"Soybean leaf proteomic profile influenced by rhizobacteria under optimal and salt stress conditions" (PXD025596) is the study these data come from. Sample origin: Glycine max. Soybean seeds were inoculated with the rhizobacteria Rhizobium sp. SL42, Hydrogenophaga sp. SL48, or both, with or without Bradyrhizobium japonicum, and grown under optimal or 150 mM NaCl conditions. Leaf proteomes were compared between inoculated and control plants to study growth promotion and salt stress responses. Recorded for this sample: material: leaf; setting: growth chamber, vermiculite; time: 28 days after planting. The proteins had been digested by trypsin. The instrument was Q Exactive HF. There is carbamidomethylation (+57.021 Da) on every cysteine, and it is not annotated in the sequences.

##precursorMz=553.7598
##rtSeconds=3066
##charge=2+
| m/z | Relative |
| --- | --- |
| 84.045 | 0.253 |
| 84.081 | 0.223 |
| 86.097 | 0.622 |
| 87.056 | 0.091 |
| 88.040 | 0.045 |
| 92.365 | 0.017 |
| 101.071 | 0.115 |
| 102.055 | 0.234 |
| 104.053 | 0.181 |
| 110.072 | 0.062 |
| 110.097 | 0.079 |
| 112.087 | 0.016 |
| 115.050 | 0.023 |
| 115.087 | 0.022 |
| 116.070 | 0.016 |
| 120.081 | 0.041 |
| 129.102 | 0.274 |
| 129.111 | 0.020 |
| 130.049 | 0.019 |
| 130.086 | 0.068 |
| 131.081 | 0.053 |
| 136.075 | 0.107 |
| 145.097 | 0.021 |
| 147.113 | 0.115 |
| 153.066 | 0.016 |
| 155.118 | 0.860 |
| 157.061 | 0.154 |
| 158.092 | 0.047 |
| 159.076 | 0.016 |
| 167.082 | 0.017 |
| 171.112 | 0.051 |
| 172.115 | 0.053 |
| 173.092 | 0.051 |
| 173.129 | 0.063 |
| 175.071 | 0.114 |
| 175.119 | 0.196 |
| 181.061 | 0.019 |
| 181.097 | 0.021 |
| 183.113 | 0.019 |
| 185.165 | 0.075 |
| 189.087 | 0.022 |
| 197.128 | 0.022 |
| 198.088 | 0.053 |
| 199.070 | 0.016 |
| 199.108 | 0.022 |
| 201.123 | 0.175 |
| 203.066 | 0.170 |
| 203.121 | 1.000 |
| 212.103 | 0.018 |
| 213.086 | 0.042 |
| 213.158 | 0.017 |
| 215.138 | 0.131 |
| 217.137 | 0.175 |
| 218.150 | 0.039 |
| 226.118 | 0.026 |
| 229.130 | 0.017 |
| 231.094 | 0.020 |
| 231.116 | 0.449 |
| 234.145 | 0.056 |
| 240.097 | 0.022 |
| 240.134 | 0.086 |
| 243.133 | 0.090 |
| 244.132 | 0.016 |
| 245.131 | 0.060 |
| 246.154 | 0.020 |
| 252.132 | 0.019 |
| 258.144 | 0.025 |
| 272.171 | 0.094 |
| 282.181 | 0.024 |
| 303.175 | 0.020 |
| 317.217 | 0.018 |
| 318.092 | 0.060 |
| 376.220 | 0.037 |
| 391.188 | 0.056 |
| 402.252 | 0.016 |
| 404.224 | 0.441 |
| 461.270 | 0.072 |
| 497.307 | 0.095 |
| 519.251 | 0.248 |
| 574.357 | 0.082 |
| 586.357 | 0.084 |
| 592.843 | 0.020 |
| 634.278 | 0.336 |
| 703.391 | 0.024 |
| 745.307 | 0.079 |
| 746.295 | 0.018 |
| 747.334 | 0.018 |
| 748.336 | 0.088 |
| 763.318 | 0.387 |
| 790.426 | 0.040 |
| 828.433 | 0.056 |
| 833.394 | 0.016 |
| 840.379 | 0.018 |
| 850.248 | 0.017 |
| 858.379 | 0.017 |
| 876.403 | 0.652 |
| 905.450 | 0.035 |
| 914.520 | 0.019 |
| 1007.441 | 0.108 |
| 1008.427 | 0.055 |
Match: VMLEDDGTAR
Certainty: firm
Modified residues: none
Monoisotopic mass: 1105.5074 Da
Share of listed intensity explained: 56%
Cleavages seen: 8 of 9
Neutral mass: 1105.505 Da
Annotated peaks: 84.045: immonium E-H2O, 86.097: immonium L/I, 88.040: immonium D, 102.055: immonium E, 104.053: immonium M, 112.087: immonium R-NH3, 131.081: internal GT-CO, 145.097: internal TA-CO, 158.092: y1-NH3, 159.076: internal GT, 173.092: internal TA, 175.119: y1, 203.121: a2, 215.138: internal LE-CO, 217.137: internal ML-CO, 229.130: y2-NH3, 231.116: b2, 243.133: internal LE, 245.131: internal ML, 246.154: y2, 404.224: y4, 519.251: y5, 634.278: y6, 745.307: y7-H2O, 746.295: y7-NH3, 763.318: y7, 876.403: y8, 1007.441: y9